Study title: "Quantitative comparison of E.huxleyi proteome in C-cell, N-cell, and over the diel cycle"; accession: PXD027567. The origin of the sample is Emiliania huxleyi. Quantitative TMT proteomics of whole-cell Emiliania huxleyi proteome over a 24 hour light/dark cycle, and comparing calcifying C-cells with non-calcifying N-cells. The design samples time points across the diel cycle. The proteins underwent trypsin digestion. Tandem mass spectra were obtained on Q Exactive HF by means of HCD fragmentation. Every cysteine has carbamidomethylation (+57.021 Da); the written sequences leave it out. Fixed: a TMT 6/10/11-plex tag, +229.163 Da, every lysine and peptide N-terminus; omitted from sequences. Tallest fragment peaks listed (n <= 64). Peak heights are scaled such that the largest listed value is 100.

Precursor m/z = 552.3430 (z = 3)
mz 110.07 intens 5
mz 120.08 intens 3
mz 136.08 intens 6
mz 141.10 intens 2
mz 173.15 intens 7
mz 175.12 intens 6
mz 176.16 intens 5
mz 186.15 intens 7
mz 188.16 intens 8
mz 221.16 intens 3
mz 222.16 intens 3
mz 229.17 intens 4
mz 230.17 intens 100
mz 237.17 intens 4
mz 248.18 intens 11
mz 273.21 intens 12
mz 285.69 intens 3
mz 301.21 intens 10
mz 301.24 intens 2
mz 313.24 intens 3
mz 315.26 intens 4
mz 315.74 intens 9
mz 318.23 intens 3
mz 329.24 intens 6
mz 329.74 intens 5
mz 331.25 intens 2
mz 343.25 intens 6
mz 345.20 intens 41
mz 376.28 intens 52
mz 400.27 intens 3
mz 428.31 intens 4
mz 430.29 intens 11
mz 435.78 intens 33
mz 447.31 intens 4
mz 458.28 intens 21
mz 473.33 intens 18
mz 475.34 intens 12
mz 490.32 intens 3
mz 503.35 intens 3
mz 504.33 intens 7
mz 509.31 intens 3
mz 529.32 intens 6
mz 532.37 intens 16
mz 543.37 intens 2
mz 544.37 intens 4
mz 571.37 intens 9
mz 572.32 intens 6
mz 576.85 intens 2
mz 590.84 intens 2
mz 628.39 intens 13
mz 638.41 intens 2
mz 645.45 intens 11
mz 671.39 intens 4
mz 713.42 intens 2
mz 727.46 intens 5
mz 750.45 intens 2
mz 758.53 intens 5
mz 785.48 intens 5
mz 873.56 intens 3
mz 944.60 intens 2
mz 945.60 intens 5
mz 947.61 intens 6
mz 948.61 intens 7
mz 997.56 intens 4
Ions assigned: {"y(1) +K": 376.28, "y(2) +V": 475.34, "y(3) +Y": 638.41, "y(4) +F": 785.48, "y(6) +PN[+0.9840]": 997.56, "b(1) +A": 301.21, "b(2)^2 +K": 329.74, "b(4)^2 +PN[+0.9840]": 435.78, "b(5)^2 +F": 509.31, "b(6)^2 +Y": 590.84, "a(1)": 273.21, "Imm-F": 120.08, "Imm-Y": 136.08, "tag ion": 230.17}
Best match: AKPN[+0.9840]FYVK - very strong
Elemental formula: C71[13C]12H130N13[15N]3O18
Calculated mass: 1654.0063 Da
Precursor error: +0.5 ppm
Explained intensity: 43%
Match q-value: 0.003
Source protein: Multifunctional fusion protein (rbcS, Q4G3F3)
Protein positions: 74-81
Residues whose order the peaks leave open: P3-N4